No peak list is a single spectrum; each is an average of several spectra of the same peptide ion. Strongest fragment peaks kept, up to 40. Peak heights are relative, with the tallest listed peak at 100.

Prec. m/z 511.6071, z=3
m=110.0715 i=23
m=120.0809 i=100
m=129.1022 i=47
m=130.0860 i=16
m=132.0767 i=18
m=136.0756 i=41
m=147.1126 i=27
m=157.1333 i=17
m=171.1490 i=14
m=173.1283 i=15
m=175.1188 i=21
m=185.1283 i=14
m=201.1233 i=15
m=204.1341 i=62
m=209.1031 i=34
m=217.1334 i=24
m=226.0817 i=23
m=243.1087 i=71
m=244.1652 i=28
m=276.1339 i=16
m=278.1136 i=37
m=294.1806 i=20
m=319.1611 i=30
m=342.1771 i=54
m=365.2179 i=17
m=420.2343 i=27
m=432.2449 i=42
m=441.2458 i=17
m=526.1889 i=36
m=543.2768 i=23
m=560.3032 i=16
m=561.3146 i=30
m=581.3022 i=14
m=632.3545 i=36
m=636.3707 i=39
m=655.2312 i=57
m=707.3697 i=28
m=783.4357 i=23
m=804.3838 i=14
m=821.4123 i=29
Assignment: NQVVGTINFQLDGK
Match confidence: 0.99
Cleavages seen: 10 of 13; Protein: D-alanyl-D-alanine carboxypeptidase DacA (dacA, P0AEB2); Location: 355-368; Order taken from the database: N1-Q2, G5-I7
Peaks accounted for:
120.0809 → immonium F
129.1022 → y1-H2O
130.0860 → y1-NH3
147.1126 → y1
204.1341 → y2
226.0817 → b2-NH3
243.1087 → b2
276.1339 → internal-FQ
319.1611 → y3
342.1771 → b3
432.2449 → y4
441.2458 → b4
543.2768 → y5-NH3
560.3032 → y5
581.3022 → b6-H2O
707.3697 → y6
804.3838 → y7-NH3
821.4123 → y7

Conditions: The analysed material came from Escherichia coli. Fragmentation = HCD.